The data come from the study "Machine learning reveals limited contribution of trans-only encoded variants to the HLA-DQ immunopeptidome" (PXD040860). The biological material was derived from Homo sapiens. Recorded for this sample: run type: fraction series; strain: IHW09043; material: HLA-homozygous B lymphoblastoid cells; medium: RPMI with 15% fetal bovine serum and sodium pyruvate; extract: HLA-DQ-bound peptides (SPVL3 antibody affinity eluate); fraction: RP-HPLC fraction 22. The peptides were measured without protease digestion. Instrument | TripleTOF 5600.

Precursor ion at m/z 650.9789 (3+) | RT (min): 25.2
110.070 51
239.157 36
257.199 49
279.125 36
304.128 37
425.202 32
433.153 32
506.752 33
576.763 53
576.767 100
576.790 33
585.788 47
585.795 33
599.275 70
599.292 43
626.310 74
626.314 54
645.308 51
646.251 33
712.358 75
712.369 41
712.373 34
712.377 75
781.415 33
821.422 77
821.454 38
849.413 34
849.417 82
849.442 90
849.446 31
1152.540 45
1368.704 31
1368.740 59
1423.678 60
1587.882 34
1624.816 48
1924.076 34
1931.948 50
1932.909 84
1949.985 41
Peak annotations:
110.070 imm H
506.752 b8++
576.767 b10-H2O++
585.788 b10++
599.275 b5
626.310 b11-H2O++
645.308 p-NH3+++
712.358 b6
849.417 b7
1152.540 b10-H2O
1368.704 b12
Putative IDs:
1) SPREELHYASVVFDSNT, probable
Precursor error: +1.5 ppm; Share of listed intensity explained: 33%; Backbone bonds with an ion: 6 of 16; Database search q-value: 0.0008; Protein: CMRF35-like molecule 8 (CD300A, Q9UGN4)